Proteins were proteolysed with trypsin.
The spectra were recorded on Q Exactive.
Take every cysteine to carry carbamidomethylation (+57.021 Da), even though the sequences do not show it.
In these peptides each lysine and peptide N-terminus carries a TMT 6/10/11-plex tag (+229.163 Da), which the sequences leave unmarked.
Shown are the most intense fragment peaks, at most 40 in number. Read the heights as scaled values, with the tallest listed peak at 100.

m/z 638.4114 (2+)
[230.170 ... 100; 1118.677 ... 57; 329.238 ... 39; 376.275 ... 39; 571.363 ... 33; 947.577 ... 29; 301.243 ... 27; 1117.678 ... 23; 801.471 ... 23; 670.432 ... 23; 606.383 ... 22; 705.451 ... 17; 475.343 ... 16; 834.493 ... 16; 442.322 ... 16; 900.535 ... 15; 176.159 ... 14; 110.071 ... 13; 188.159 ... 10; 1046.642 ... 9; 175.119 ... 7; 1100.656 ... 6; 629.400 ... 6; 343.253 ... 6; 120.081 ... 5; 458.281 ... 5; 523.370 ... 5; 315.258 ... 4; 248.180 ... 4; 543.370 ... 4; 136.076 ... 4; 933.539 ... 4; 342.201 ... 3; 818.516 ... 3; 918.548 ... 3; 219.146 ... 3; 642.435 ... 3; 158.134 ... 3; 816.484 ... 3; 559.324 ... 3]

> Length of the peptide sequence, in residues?
The peptide has 7 residues.

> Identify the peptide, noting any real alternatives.
  VLEVMVK 99%

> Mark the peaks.
y1: 376.275
y2: 475.343
y3: 606.383
y4: 705.451
y5: 834.493
y6: 947.577
b1: 329.238
b2: 442.322
b3: 571.363
b4: 670.432
b5: 801.471
b6: 900.535
y5-H2O: 816.484
a1: 301.243
a3: 543.370
a4: 642.435
p-H2O 2+: 629.400
LEV internal: 342.201
cleaved tag: 230.170

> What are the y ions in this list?
y1, y2, y3, y4, y5 and y6.